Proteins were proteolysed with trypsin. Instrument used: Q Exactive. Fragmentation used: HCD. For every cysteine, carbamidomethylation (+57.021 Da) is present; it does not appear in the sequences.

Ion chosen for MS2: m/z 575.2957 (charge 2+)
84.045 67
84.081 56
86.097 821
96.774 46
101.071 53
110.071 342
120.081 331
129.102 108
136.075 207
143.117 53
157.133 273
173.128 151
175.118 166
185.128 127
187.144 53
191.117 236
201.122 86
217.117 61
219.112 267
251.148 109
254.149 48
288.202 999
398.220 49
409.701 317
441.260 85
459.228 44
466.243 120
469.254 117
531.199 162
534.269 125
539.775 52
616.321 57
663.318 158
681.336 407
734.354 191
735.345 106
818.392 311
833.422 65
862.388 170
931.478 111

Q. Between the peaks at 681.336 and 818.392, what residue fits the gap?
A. Gap: 137.056 | Match: histidine (H) | Residue mass: 137.059

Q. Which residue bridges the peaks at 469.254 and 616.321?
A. The gap comes to 147.067. The residue that fits is phenylalanine (F), residue mass 147.068.

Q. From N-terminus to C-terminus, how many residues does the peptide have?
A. Residues: 9.

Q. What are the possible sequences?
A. AFLHFMDLR
Match confidence: near certain, 99%

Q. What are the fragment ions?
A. 288.20 (y(2)) | 86.10 (Imm-L/I) | 681.34 (y(5)) | 110.07 (Imm-H) | 120.08 (Imm-F) | 409.70 (y(6)²⁺) | 818.39 (y(6)) | 219.11 (b(2)) | 191.12 (a(2)) | 862.39 (b(7)) | 175.12 (y(1)) | 531.20 (int(HFMD)) | 534.27 (y(4)) | 466.24 (y(7)²⁺) | 469.25 (b(4)) | 931.48 (y(7)) | 251.15 (int(LH)) | 441.26 (a(4)) | 616.32 (b(5)) | 539.78 (y(8)²⁺) | 398.22 (int(FLH))